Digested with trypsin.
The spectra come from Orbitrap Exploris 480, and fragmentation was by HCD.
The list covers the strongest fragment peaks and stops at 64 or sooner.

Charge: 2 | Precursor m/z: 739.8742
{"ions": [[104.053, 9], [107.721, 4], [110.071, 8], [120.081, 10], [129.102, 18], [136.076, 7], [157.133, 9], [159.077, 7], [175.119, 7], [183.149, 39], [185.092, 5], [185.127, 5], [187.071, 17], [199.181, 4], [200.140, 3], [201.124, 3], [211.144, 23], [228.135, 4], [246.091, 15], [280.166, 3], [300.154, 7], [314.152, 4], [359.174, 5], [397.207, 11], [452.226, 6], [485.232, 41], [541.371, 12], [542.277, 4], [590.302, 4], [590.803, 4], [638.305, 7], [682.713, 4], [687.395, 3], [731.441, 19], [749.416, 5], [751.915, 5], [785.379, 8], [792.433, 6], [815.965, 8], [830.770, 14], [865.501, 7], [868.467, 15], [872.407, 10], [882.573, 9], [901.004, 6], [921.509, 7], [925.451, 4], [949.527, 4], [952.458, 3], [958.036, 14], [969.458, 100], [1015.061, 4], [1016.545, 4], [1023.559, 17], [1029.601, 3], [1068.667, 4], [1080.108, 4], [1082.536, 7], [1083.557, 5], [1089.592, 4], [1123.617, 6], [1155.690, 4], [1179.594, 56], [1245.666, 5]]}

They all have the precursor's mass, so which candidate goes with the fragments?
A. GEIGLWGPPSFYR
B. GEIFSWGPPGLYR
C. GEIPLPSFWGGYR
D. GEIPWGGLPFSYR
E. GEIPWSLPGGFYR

Candidate C: GEIPLPSFWGGYR. Ion types: b and y; matched: 5 for A, 5 for B, 13 for C, 7 for D and 8 for E.

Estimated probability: 99%
Assigned peaks: 120.08 Imm-F, 136.08 Imm-Y, 159.08 a2, 175.12 y1, 183.15 internal IP-CO, 185.09 internal PS, 187.07 b2, 211.14 internal IP, 300.15 b3, 397.21 b4, 452.23 y4, 485.23 y8^2, 590.30 y10^2, 590.80 y10^2+i, 638.31 y5, 785.38 y6, 872.41 y7, 969.46 y8, 1082.54 y9, 1179.59 y10